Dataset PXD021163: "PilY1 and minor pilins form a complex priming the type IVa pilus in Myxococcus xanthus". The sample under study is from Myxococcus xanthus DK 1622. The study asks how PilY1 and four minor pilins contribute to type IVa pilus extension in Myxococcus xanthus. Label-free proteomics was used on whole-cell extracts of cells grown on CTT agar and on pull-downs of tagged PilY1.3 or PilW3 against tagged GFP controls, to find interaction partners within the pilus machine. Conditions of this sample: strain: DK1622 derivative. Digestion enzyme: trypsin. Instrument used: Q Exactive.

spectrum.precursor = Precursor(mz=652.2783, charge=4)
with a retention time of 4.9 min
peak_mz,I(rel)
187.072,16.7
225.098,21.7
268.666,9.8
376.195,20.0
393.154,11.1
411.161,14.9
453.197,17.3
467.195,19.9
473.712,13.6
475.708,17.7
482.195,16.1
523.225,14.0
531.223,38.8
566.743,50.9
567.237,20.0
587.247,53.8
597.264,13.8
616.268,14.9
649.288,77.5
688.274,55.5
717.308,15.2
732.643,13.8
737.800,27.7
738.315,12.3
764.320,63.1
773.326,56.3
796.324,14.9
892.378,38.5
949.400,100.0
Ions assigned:
  376.195 y4
  649.288 y7
  764.320 y8
  892.378 y9
  949.400 y10
  587.247 y12 2+
  688.274 y14 2+
  737.800 y15 2+
  773.326 y16 2+
  732.643 y22 3+
  187.072 b2
  411.161 b4
  482.195 b5
  796.324 b8
  467.195 b9 2+
  531.223 b10 2+
  566.743 b11 2+
  616.268 b12 2+
  717.308 b14 2+
  393.154 b4-H2O
  225.098 internal SH
First choice: DASHAQGEHQAVSDSHGQDGSESGGR, almost certain
Formula: C100H152N38O45; Precursor mass error: +2.6 ppm; Share of listed intensity explained: 86%; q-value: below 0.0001; Protein match: ParBC domain-containing protein (padC, Q1D3H3); Observed mass: 2605.084 Da; Residues whose order the peaks leave open: D1-A2, S3-H4, Q6-E8, S13-D14, S15-H16, G20-E22, S23-R26